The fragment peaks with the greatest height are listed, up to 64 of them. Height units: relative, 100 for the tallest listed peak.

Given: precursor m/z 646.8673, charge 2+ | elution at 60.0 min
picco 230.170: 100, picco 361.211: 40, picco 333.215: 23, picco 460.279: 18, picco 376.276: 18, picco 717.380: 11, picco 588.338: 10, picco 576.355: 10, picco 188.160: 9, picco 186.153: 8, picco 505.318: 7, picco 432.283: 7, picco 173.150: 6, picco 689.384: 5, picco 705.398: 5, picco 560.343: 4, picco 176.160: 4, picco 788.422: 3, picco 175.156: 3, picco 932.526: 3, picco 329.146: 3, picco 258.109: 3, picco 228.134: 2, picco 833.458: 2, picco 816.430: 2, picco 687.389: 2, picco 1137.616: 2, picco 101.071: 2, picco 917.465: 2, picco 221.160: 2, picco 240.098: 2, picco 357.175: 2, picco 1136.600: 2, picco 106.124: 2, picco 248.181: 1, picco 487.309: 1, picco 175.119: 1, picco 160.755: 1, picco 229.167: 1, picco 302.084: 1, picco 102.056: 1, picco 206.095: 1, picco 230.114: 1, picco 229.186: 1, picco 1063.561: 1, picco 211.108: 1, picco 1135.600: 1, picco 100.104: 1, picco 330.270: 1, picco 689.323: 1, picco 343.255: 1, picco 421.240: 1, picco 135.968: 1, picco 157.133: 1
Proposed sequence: [+229.1629]-MVQEAEK[+229.1629]
Conf.: 0.99
Could also be: none
PTMs: a TMT 6/10/11-plex tag on the N-terminus and a TMT 6/10/11-plex tag on K7; Mass error: -0.9 ppm; Intensity explained: 83%
Ions assigned:
picco 230.170: 100 [whole tag], picco 361.211: 40 [b1+], picco 333.215: 23 [a1+], picco 460.279: 18 [b2+], picco 376.276: 18 [y1+], picco 717.380: 11 [b4+], picco 588.338: 10 [b3+], picco 576.355: 10 [y3+], picco 188.160: 9 [?], picco 186.153: 8 [?], picco 505.318: 7 [y2+], picco 432.283: 7 [a2+], picco 173.150: 6 [?], picco 689.384: 5 [a4+], picco 705.398: 5 [y4+], picco 560.343: 4 [a3+], picco 176.160: 4 [?], picco 788.422: 3 [b5+], picco 175.156: 3 [?], picco 932.526: 3 [y6+], picco 329.146: 3 [internal QEA], picco 258.109: 3 [internal QE], picco 228.134: 2 [internal VQ], picco 833.458: 2 [y5+], picco 816.430: 2 [y5-NH3+], picco 687.389: 2 [y4-H2O+], picco 1137.616: 2 [?], picco 101.071: 2 [immonium Q], picco 917.465: 2 [b6+], picco 221.160: 2 [?], picco 240.098: 2 [internal QE-H2O], picco 357.175: 2 [internal VQE], picco 1136.600: 2 [?], picco 106.124: 2 [?], picco 248.181: 1 [?], picco 487.309: 1 [y2-H2O+], picco 175.119: 1 [?], picco 160.755: 1 [?], picco 229.167: 1 [?], picco 302.084: 1 [?], picco 102.056: 1 [immonium E], picco 206.095: 1 [?], picco 230.114: 1 [internal QE-CO], picco 229.186: 1 [?], picco 1063.561: 1 [?], picco 211.108: 1 [?], picco 1135.600: 1 [?], picco 100.104: 1 [?], picco 330.270: 1 [?], picco 689.323: 1 [?], picco 343.255: 1 [?], picco 421.240: 1 [?], picco 135.968: 1 [?], picco 157.133: 1 [?]

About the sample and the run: Sample from Homo sapiens. Sample details: strain: HEK293; material: cell lysate; treatment: anti-myc co-immunoprecipitation (PMP22 bait); extract: anti-myc immunoprecipitate; method: TMT 6-plex, MudPIT LC-MS/MS. The peptides come from proteins digested with trypsin. Fragmentation type: HCD.